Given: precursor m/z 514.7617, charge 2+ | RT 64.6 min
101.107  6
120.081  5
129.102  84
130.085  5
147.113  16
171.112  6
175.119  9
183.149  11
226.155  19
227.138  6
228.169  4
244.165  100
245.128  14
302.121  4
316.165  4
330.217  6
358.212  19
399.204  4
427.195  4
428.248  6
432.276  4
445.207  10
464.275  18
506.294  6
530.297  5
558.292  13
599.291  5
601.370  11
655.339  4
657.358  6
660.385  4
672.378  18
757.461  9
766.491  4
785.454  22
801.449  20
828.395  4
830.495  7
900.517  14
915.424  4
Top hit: LSTQNYFR
Confidence in the match: fairly confident, 90%
Modifications: none | Mass error: +0.1 ppm | Share of listed intensity explained: 5% | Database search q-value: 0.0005 | Source protein: Netrin receptor UNC5A (Unc5a, Q8K1S4) | Location: 482-489 | Precursor neutral mass: 1027.509 Da | Order not shown by the fragments: T3-Q4, N5-F7
Peaks accounted for:
| m/z | ion |
|---|---|
| 120.081 | immonium F |
| 175.119 | y(1) |
| 599.291 | y(4) |
| 828.395 | y(6) |
| 915.424 | y(7) |

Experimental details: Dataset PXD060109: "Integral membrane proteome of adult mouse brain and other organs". The sample originates from Mus musculus. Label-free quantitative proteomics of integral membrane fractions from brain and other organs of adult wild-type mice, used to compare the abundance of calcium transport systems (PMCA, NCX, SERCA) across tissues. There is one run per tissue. Recorded for this sample: genotype: wild type; material: forebrain; extract: integral membrane fraction (carbonate-extracted); time: adult. Digestion of the proteins employed trypsin.